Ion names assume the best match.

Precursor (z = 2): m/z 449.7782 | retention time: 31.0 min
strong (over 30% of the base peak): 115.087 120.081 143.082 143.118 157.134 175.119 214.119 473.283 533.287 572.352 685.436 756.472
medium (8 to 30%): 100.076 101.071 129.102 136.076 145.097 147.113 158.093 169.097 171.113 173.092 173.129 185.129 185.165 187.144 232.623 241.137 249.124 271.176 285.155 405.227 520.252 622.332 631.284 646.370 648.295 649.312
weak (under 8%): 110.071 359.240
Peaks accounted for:
572.35,y5
143.08,b2
175.12,y1
214.12,b3
115.09,a2
756.47,y7
473.28,y4
157.13,AI-CO internal
685.44,y6
185.13,AI internal
158.09,y1-NH3
285.16,VNA internal
271.18,y2-NH3
359.24,y3
Top hit: AAAIVNAIR [99%]
Molecular formula: C39H71N13O11
Theoretical neutral mass: 897.5396 Da
Precursor mass error: +2.5 ppm
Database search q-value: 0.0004

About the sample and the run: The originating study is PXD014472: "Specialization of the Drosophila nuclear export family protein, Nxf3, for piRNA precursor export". Material from Drosophila melanogaster was analysed. Cleavage enzyme: trypsin. Instrument used: Q Exactive HF. Fragmentation used: HCD.